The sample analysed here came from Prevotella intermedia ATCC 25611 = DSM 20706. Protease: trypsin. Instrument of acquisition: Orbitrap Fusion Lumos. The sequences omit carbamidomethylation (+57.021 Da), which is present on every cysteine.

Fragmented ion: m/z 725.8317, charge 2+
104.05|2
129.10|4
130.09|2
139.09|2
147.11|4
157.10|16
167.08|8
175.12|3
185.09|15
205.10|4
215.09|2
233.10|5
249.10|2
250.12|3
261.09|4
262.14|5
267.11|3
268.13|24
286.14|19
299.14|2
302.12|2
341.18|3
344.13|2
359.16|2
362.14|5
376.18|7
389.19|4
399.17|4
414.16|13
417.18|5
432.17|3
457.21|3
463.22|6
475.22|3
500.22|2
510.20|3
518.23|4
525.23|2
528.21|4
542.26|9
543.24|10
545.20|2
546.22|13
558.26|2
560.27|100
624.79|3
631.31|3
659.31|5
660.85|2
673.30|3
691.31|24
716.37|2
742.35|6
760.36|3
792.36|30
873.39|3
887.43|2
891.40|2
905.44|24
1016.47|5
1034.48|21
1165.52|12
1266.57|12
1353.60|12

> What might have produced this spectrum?
PSTMELTMPSNDK
Posterior probability: 0.99

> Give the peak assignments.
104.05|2 Imm-M
129.10|4 y1-H2O
130.09|2 y1-NH3
139.09|2 ?
147.11|4 y1
157.10|16 a2
167.08|8 b2-H2O
175.12|3 ?
185.09|15 b2
205.10|4 int. TM-CO
215.09|2 int. TM-H2O
233.10|5 int. TM
249.10|2 ?
250.12|3 ?
261.09|4 int. ME
262.14|5 y2
267.11|3 ?
268.13|24 b3-H2O
286.14|19 b3
299.14|2 int. PSN
302.12|2 ?
341.18|3 ?
344.13|2 int. TME-H2O
359.16|2 y3-NH3
362.14|5 int. TME
376.18|7 y3
389.19|4 a4
399.17|4 b4-H2O
414.16|13 int. PSND
417.18|5 b4
432.17|3 ?
457.21|3 ?
463.22|6 y4
475.22|3 int. TMEL
500.22|2 ?
510.20|3 ?
518.23|4 a5
525.23|2 ?
528.21|4 b5-H2O
542.26|9 y5-H2O
543.24|10 y5-NH3
545.20|2 ?
546.22|13 b5
558.26|2 ?
560.27|100 y5
624.79|3 y11-H2O++
631.31|3 a6
659.31|5 b6
660.85|2 ?
673.30|3 y6-H2O
691.31|24 y6
716.37|2 ?
742.35|6 b7-H2O
760.36|3 b7
792.36|30 y7
873.39|3 b8-H2O
887.43|2 y8-H2O
891.40|2 b8
905.44|24 y8
1016.47|5 y9-H2O
1034.48|21 y9
1165.52|12 y10
1266.57|12 y11
1353.60|12 y12

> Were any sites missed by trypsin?
None present.

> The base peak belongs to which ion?
The peak at m/z 560.27 belongs to y5, i.e. the last 5 residues (PSNDK), charge 1+.